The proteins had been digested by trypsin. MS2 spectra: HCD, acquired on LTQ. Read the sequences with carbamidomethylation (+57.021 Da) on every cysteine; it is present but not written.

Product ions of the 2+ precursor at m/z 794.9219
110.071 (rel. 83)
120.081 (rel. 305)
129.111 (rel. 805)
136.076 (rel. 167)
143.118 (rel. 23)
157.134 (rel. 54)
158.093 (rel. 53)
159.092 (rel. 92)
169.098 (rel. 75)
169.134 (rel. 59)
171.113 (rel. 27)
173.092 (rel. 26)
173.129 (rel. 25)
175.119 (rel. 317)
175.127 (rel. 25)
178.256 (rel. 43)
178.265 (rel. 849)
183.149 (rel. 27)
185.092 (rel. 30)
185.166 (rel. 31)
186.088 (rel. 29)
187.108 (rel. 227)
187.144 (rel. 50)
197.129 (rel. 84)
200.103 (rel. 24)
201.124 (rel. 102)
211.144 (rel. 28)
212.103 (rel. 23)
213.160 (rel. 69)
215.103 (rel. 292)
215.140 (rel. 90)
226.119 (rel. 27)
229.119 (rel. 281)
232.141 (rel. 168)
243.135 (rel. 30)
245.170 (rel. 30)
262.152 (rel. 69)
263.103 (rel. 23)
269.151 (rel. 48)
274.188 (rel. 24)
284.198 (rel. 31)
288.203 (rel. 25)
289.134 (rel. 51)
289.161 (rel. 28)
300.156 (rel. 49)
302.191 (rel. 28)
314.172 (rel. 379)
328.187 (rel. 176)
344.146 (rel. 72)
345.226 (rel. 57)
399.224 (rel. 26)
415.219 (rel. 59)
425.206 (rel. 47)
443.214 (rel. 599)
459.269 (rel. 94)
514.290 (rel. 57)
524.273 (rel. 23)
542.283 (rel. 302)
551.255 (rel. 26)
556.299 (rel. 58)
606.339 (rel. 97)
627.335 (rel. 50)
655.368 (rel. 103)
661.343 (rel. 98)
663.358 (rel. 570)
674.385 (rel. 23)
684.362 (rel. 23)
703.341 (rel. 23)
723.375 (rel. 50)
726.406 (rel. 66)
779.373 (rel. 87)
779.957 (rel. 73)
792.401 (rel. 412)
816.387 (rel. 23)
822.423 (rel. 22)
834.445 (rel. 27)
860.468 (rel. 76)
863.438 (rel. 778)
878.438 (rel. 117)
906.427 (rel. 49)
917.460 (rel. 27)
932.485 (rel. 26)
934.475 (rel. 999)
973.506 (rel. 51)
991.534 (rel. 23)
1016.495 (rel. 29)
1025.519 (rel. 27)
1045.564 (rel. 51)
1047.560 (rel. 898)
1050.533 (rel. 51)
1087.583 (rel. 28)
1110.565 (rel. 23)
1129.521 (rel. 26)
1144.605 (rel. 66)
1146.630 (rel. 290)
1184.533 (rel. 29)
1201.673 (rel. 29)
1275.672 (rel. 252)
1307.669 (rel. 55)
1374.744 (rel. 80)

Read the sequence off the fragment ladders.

The neutral mass is 1587.829 Da for the 2+ precursor at m/z 794.9219.

Reading the y ions from the C-terminus, with water plus a proton (19.018) as the start:
y1 175.119: +156.101 = R
y2 232.141: +57.022 = G
y3 345.226: +113.085 = L/I
y4 459.269: +114.043 = N
y5 606.339: +147.070 = F
y6 663.358: +57.019 = G
y7 792.401: +129.043 = E
y8 863.438: +71.037 = A
y9 934.475: +71.037 = A
y10 1047.560: +113.085 = L/I
y11 1146.630: +99.070 = V
y12 1275.672: +129.042 = E
y13 1374.744: +99.072 = V
From the final y ion to the full peptide (MH+): 214.09 = tentatively D + V, order unknown

Series: b; read from: N-terminus; start: a proton (1.007):
b2 215.103: +214.096 = tentatively D + V, order unknown
b3 314.172: +99.069 = V
b4 443.214: +129.042 = E
b5 542.283: +99.069 = V
b6 655.368: +113.085 = L/I
b7 726.406: +71.038 = A

Result: <gap 214.096>VEVLAAEGFNLGR, incomplete where a mass is shown. I and L are not distinguished.

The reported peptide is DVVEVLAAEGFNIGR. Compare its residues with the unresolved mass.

Gap 214.096 -> DV (214.095)
Total: 1587.826 Da calculated, 1587.829 Da from the precursor.

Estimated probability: 99%
Peak annotations:
- Imm-F, 120.081
- internal IG-CO, 143.118
- y1-NH3, 158.093
- internal IG, 171.113
- y1, 175.119
- internal VL-CO, 185.166
- a2, 187.108
- internal VE-CO, 201.124
- internal VL, 213.160
- b2, 215.103
- internal VE, 229.119
- y2, 232.141
- internal VLA, 284.198
- b3, 314.172
- internal VVE, 328.187
- y3, 345.226
- a4, 415.219
- b4-H2O, 425.206
- b4, 443.214
- y4, 459.269
- a5, 514.290
- b5, 542.283
- y5, 606.339
- b6, 655.368
- y6, 663.358
- b7, 726.406
- y7, 792.401
- y8, 863.438
- y9, 934.475
- y10, 1047.560
- y11, 1146.630
- y12, 1275.672
- y13, 1374.744